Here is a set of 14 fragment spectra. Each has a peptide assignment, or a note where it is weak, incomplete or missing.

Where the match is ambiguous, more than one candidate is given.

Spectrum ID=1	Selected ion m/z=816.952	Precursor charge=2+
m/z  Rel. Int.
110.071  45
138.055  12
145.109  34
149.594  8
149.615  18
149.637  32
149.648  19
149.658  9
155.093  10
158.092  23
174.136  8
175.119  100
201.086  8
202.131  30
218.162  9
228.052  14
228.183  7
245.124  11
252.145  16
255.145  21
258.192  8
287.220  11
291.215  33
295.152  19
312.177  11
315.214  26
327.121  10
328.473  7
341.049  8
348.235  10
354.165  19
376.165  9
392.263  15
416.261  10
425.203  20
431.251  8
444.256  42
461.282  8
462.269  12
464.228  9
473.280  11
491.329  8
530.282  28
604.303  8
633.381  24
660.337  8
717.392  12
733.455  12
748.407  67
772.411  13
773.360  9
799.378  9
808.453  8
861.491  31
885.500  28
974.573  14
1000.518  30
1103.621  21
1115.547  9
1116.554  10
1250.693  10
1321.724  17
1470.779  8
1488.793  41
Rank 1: [iTRAQ4plex]-TK[iTRAQ4plex]DDIIEFAHR
Reliability: very strong
Next best: none close
Organism: Mus musculus
Assigned peaks: 175.119 y1, 312.177 y2, 530.282 y4, 772.411 y6, 885.500 y7, 1000.518 y8, 1115.547 y9, 633.381 b3, 748.407 b4, 861.491 b5, 431.251 b5(2+), 974.573 b6, 1103.621 b7, 1250.693 b8, 1321.724 b9, 158.092 y1-NH3, 295.152 y2-NH3, 218.162 a1, 110.071 H immonium, 145.109 intact tag, 1116.554 y9 iso1

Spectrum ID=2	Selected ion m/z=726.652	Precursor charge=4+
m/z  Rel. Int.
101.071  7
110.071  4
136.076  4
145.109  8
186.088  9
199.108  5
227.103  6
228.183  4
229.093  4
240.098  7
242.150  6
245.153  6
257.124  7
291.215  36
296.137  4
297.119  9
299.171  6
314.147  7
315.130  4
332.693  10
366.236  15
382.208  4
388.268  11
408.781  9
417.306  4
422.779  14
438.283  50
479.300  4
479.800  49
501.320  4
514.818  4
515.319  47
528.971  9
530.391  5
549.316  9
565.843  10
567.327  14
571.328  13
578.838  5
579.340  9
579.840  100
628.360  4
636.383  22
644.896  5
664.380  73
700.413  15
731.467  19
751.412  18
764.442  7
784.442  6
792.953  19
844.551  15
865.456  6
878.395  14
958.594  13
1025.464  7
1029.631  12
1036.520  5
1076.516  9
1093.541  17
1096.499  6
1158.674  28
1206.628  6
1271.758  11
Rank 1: [iTRAQ4plex]-K[iTRAQ4plex]ISNINAEIQQGLLGGNNSPEFK[iTRAQ4plex]
Reliability: very strong
Next best: none close
Organism: Mus musculus
Assigned peaks: 291.215 y1, 438.283 y2, 567.327 y3, 664.380 y4, 332.693 y4(2+), 751.412 y5, 865.456 y6, 1036.520 y8, 1093.541 y9, 1206.628 y10, 417.306 b1, 530.391 b2, 731.467 b4, 366.236 b4(2+), 844.551 b5, 422.779 b5(2+), 958.594 b6, 479.800 b6(2+), 1029.631 b7, 515.319 b7(2+), 1158.674 b8, 579.840 b8(2+), 1271.758 b9, 636.383 b9(2+), 700.413 b10(2+), 764.442 b11(2+), 792.953 b12(2+), 549.316 y3-H2O, 1076.516 y9-NH3, 571.328 b8-NH3(2+), 784.442 b12-NH3(2+), 186.088 int NA, 199.108 int PE-CO, 227.103 int PE, 229.093 int NN, 242.150 int IQ, 257.124 int QQ, 297.119 int NAE-H2O, 299.171 int INA, 314.147 int QQG, 315.130 int NAE, 101.071 Q immonium, 145.109 intact tag

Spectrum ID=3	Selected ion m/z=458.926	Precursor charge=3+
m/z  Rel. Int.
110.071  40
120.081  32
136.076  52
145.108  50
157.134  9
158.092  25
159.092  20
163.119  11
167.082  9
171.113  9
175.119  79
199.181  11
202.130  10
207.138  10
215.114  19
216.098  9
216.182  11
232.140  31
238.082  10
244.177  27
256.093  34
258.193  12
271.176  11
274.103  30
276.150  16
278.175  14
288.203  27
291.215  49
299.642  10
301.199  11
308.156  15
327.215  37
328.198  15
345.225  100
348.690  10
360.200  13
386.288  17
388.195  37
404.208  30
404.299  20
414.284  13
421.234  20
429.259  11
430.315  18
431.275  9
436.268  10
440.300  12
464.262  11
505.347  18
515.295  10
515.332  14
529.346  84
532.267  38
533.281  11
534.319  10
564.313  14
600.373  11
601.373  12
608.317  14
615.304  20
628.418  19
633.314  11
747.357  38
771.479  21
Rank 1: [iTRAQ4plex]-MQQTNVALLGR
Reliability: very strong
Next best: none close
Organism: Mus musculus
Assigned peaks: 175.119 y1, 232.140 y2, 345.225 y3, 529.346 y5, 628.418 y6, 276.150 b1, 404.208 b2, 532.267 b3, 633.314 b4, 747.357 b5, 158.092 y1-NH3, 215.114 y2-NH3, 327.215 y3-H2O, 328.198 y3-NH3, 440.300 y4-H2O, 615.304 b4-H2O, 145.108 intact tag

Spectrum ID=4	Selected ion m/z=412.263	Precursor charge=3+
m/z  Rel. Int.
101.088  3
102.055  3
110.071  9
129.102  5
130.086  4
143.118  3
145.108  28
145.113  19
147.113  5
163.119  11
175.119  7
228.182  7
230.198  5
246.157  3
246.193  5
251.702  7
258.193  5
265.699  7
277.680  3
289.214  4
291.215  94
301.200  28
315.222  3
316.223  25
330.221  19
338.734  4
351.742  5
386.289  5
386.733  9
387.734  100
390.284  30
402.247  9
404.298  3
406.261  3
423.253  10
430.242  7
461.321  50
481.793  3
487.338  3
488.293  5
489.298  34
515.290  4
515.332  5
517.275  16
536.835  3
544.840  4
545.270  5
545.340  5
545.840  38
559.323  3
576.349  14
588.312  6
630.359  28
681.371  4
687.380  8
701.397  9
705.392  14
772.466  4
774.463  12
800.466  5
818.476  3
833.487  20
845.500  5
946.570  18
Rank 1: [iTRAQ4plex]-K[iTRAQ4plex]LEDGLK[iTRAQ4plex]
Reliability: weak
Next best: [iTRAQ4plex]-K[iTRAQ4plex]LEGDLK[iTRAQ4plex] (very weak); [iTRAQ4plex]-K[iTRAQ4plex]LEGDIK[iTRAQ4plex] (very weak)
Assigned peaks under the best match: 291.215 y1, 404.298 y2, 461.321 y3, 576.349 y4, 705.392 y5, 818.476 y6, 265.699 b2(2+), 330.221 b3(2+), 774.463 b4, 387.734 b4(2+), 386.289 y2-H2O, 559.323 y4-NH3, 687.380 y5-H2O, 800.466 y6-H2O, 406.261 precursor-H2O(3+), 102.055 E immonium, 145.108 intact tag

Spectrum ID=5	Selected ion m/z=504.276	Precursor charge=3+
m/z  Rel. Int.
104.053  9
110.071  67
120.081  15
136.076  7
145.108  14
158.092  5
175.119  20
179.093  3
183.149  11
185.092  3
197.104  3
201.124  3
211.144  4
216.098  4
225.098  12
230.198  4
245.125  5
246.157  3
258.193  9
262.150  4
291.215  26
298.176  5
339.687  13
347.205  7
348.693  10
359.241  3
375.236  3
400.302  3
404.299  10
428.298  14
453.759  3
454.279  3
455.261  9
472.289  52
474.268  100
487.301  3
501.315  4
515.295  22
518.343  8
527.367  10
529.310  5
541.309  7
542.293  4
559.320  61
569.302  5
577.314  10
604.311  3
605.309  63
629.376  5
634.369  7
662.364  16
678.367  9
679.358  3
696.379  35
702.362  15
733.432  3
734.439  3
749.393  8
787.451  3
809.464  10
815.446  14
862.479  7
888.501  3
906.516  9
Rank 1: [iTRAQ4plex]-ITDMPLHSPLSR
Reliability: very strong
Next best: none close
Organism: Mus musculus
Assigned peaks: 175.119 y1, 262.150 y2, 375.236 y3, 472.289 y4, 559.320 y5, 696.379 y6, 348.693 y6(2+), 809.464 y7, 906.516 y8, 453.759 y8(2+), 258.193 b1, 359.241 b2, 474.268 b3, 605.309 b4, 702.362 b5, 815.446 b6, 158.092 y1-NH3, 245.125 y2-NH3, 454.279 y4-H2O, 455.261 y4-NH3, 541.309 y5-H2O, 542.293 y5-NH3, 678.367 y6-H2O, 679.358 y6-NH3, 339.687 y6-H2O(2+), 888.501 y8-H2O, 230.198 a1, 577.314 a4, 787.451 a6, 183.149 int PL-CO, 185.092 int SP, 197.104 int HS-CO, 201.124 int LS, 211.144 int PL, 225.098 int HS, 298.176 int SPL, 104.053 M immonium, 110.071 H immonium, 145.108 intact tag

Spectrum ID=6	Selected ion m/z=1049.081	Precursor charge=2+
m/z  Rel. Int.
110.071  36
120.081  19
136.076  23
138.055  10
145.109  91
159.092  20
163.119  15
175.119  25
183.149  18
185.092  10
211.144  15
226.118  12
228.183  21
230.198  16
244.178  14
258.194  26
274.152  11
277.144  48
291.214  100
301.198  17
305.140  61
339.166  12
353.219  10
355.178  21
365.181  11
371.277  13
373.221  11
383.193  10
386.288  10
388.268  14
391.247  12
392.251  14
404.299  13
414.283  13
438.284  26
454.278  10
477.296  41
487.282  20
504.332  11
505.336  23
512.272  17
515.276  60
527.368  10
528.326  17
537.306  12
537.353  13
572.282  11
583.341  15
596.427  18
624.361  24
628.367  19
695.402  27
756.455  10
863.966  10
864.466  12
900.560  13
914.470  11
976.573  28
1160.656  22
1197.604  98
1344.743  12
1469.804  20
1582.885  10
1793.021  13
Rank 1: [iTRAQ4plex]-C[Carbamidomethyl]PLLK[iTRAQ4plex]PWALTFSYGR
Reliability: strong
Next best: none close
Assigned peaks: 175.119 y1, 914.470 y8, 1197.604 y10, 1469.804 y11, 1582.885 y12, 1793.021 y14, 305.140 b1, 515.276 b3, 628.367 b4, 900.560 b5, 583.341 b7-H2O(2+), 277.144 a1, 487.282 a3, 355.178 int PWA, 596.427 int PLLK[iTRAQ4plex], 120.081 F immonium, 136.076 Y immonium, 159.092 W immonium, 145.109 intact tag

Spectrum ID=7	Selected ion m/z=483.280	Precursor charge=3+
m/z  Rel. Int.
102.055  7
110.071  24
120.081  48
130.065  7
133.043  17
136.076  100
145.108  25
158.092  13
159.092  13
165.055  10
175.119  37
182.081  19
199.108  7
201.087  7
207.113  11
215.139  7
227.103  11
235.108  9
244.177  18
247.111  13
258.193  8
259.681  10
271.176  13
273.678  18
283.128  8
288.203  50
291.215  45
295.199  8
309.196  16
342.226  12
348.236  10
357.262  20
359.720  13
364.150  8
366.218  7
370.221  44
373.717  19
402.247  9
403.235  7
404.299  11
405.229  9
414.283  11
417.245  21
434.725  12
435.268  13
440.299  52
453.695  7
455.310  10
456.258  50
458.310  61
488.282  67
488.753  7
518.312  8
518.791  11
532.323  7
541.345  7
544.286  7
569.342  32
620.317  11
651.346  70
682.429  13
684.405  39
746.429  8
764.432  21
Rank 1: [iTRAQ4plex]-VLTPELYAELR
Reliability: very strong
Next best: none close
Organism: Mus musculus
Assigned peaks: 175.119 y1, 288.203 y2, 417.245 y3, 488.282 y4, 651.346 y5, 764.432 y6, 244.177 b1, 357.262 b2, 458.310 b3, 684.405 b5, 158.092 y1-NH3, 271.176 y2-NH3, 373.717 y6-H2O(2+), 440.299 b3-H2O, 199.108 int TP, 201.087 int AE, 207.113 int YA-CO, 215.139 int LT, 227.103 int PE, 235.108 int YA, 364.150 int YAE, 102.055 E immonium, 136.076 Y immonium, 145.108 intact tag

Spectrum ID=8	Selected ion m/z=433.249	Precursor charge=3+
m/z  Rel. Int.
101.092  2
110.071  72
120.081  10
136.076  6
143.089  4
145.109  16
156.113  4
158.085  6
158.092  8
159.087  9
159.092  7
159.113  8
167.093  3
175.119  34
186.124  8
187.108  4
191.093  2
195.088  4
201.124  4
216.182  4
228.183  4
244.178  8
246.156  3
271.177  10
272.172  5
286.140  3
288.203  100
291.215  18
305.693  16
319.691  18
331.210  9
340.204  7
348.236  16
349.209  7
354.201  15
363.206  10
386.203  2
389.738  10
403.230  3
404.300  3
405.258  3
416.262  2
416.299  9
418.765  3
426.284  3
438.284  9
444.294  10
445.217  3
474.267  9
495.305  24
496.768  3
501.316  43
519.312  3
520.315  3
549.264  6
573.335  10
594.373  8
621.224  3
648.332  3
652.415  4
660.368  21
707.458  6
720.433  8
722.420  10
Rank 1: [iTRAQ4plex]-VSLGHSVADLR
Reliability: very strong
Next best: none close
Organism: Mus musculus
Assigned peaks: 175.119 y1, 288.203 y2, 403.230 y3, 474.267 y4, 573.335 y5, 660.368 y6, 244.178 b1, 331.210 b2, 444.294 b3, 501.316 b4, 319.691 b5(2+), 363.206 b6(2+), 158.092 y1-NH3, 271.177 y2-NH3, 386.203 y3-NH3, 426.284 b3-H2O, 354.201 b6-H2O(2+), 496.768 b9-H2O(2+), 216.182 a1, 416.299 a3, 159.113 int SV-CO, 167.093 int GH-CO, 187.108 int SV, 195.088 int GH, 201.124 int SL, 286.140 int VAD, 110.071 H immonium, 145.109 intact tag

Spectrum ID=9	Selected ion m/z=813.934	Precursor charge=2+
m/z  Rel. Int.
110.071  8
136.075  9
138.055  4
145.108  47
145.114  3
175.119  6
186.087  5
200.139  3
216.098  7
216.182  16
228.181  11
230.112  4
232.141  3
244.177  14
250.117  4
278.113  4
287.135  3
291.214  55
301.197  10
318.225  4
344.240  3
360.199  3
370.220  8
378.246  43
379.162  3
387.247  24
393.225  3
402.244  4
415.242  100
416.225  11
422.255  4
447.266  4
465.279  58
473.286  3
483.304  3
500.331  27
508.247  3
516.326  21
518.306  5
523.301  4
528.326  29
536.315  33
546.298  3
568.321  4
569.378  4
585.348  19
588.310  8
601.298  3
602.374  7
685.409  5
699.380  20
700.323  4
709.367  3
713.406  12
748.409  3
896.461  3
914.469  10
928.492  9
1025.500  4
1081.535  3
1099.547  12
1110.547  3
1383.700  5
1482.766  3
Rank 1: [iTRAQ4plex]-VGNIGQTNYASSK[iTRAQ4plex]
Reliability: very strong
Next best: none close
Organism: Mus musculus
Assigned peaks: 291.214 y1, 378.246 y2, 465.279 y3, 536.315 y4, 699.380 y5, 914.469 y7, 1099.547 y9, 1383.700 y12, 244.177 b1, 301.197 b2, 415.242 b3, 528.326 b4, 585.348 b5, 713.406 b6, 928.492 b8, 447.266 y3-H2O, 518.306 y4-H2O, 896.461 y7-H2O, 1025.500 y8-NH3, 1081.535 y9-H2O, 568.321 b5-NH3, 216.182 a1, 387.247 a3, 500.331 a4, 685.409 a6, 186.087 int GQ, 216.098 int TN, 230.112 int QT, 250.117 int NY-CO, 278.113 int NY, 287.135 int GQT, 379.162 int TNY, 136.075 Y immonium, 145.108 intact tag

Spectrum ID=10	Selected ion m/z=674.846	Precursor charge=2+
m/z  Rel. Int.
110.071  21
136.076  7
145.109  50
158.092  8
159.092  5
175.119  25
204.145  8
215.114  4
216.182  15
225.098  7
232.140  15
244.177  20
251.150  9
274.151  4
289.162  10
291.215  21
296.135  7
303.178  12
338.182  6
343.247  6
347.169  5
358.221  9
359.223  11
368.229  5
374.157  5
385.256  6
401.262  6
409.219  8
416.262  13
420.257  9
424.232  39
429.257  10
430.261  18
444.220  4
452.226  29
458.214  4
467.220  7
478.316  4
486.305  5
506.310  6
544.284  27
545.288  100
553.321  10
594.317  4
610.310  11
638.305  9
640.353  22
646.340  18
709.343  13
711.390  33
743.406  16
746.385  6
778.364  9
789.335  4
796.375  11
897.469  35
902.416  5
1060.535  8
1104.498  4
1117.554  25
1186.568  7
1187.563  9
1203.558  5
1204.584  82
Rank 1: [iTRAQ4plex]-SGYWASHLAGR
Reliability: very strong
Next best: none close
Organism: Mus musculus
Assigned peaks: 175.119 y1, 303.178 y3, 416.262 y4, 553.321 y5, 640.353 y6, 711.390 y7, 897.469 y8, 1060.535 y9, 232.140 b1, 289.162 b2, 452.226 b3, 638.305 b4, 709.343 b5, 796.375 b6, 467.220 b7(2+), 1117.554 b9, 158.092 y1-NH3, 215.114 y2-NH3, 778.364 b6-H2O, 458.214 b7-H2O(2+), 204.145 a1, 424.232 a3, 610.310 a4, 225.098 int SH, 251.150 int HL, 296.135 int ASH, 338.182 int SHL, 409.219 int ASHL, 110.071 H immonium, 136.076 Y immonium, 159.092 W immonium, 145.109 intact tag

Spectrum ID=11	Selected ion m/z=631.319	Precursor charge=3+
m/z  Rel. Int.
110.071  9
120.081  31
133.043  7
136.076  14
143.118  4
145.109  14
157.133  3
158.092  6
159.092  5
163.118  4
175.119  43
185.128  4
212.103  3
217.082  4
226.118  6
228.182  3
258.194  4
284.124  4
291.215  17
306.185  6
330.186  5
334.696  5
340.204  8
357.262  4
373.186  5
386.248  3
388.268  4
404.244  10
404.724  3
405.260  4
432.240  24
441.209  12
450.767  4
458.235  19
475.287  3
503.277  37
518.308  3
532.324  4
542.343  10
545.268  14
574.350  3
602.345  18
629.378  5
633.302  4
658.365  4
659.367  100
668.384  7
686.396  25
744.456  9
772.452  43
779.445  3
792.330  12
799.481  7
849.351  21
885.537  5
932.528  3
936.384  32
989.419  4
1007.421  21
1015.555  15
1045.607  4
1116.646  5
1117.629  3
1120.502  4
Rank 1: [iTRAQ4plex]-MGVAVGILASGC[Carbamidomethyl]SSPADR
Reliability: very strong
Next best: none close
Organism: Mus musculus
Assigned peaks: 175.119 y1, 458.235 y4, 545.268 y5, 792.330 y7, 849.351 y8, 936.384 y9, 1007.421 y10, 1120.502 y11, 432.240 b3, 503.277 b4, 602.345 b5, 659.367 b6, 772.452 b7, 885.537 b8, 158.092 y1-NH3, 441.209 y4-NH3, 989.419 y10-H2O, 404.244 a3, 574.350 a5, 744.456 a7, 157.133 int LA-CO, 185.128 int LA, 284.124 int PAD, 133.043 C(cam) immonium, 145.109 intact tag

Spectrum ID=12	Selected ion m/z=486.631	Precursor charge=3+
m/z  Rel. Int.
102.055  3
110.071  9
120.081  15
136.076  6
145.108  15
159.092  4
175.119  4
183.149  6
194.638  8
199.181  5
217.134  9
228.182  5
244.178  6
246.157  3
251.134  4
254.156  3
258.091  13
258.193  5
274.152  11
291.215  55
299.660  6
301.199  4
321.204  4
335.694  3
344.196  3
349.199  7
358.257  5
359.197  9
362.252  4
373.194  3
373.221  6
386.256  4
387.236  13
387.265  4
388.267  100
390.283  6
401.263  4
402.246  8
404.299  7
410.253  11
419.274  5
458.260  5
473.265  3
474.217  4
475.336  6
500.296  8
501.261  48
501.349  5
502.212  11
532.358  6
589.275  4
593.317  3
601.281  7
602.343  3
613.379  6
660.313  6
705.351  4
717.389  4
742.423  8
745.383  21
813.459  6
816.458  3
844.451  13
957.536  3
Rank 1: [iTRAQ4plex]-VPC[Carbamidomethyl]PFVLIPK[iTRAQ4plex]
Reliability: very strong
Next best: none close
Organism: Mus musculus
Assigned peaks: 291.215 y1, 388.267 y2, 194.638 y2(2+), 501.349 y3, 373.221 y8(3+), 244.178 b1, 501.261 b3, 745.383 b5, 844.451 b6, 957.536 b7, 473.265 a3, 717.389 a5, 816.458 a6, 258.091 int PC[Carbamidomethyl], 344.196 int PFV, 502.212 int PC[Carbamidomethyl]PF, 601.281 int PC[Carbamidomethyl]PFV, 120.081 F immonium, 145.108 intact tag

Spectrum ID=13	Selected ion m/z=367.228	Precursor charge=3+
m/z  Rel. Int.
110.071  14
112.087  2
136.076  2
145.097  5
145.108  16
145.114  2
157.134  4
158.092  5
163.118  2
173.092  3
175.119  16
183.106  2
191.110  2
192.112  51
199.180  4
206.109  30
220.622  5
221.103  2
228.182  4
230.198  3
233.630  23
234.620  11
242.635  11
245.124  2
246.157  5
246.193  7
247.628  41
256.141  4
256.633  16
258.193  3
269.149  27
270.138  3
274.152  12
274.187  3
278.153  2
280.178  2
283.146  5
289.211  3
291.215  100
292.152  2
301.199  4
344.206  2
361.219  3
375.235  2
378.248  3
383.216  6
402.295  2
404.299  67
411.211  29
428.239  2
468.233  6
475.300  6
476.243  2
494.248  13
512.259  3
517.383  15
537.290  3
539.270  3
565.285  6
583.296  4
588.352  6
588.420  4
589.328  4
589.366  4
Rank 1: [iTRAQ4plex]-EHTALLK[iTRAQ4plex]
Reliability: very strong
Next best: none close
Organism: Mus musculus
Assigned peaks: 291.215 y1, 404.299 y2, 517.383 y3, 588.420 y4, 274.152 b1, 411.211 b2, 206.109 b2(2+), 512.259 b3, 256.633 b3(2+), 583.296 b4, 292.152 b4(2+), 274.187 y1-NH3, 494.248 b3-H2O, 247.628 b3-H2O(2+), 565.285 b4-H2O, 283.146 b4-H2O(2+), 246.157 a1, 383.216 a2, 145.097 int TA-CO, 173.092 int TA, 110.071 H immonium, 145.108 intact tag

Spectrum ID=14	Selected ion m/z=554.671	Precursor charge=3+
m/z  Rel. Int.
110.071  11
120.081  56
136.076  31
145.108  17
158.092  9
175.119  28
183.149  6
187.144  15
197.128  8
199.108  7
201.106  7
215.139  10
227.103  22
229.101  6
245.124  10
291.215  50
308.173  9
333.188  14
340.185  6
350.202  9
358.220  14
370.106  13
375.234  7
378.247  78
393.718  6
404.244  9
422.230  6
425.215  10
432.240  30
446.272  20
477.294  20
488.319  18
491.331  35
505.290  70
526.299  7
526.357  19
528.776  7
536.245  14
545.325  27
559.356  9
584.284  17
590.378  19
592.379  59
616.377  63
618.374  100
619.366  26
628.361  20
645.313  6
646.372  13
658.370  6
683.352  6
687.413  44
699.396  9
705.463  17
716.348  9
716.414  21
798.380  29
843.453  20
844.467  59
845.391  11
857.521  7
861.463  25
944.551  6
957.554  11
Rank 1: [iTRAQ4plex]-VNFLPEIITLSK[iTRAQ4plex]
Reliability: very strong
Next best: none close
Organism: Mus musculus
Assigned peaks: 291.215 y1, 378.247 y2, 491.331 y3, 592.379 y4, 705.463 y5, 358.220 b2, 505.290 b3, 618.374 b4, 844.467 b6, 957.554 b7, 477.294 a3, 590.378 a4, 187.144 int IT-CO, 197.128 int IT-H2O, 199.108 int PE-CO, 215.139 int IT, 227.103 int PE, 340.185 int LPE, 120.081 F immonium, 145.108 intact tag

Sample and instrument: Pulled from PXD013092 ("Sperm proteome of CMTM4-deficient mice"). Organism of origin: Mus musculus. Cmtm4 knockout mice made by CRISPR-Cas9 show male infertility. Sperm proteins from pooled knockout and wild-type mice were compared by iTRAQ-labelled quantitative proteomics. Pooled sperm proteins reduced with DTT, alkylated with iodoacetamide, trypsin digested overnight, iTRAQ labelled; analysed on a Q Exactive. Conditions of this sample: material: sperm; itraq mix: Cmtm4 knockout and wild type. The proteins were cleaved with trypsin. Spectrometer: Q Exactive.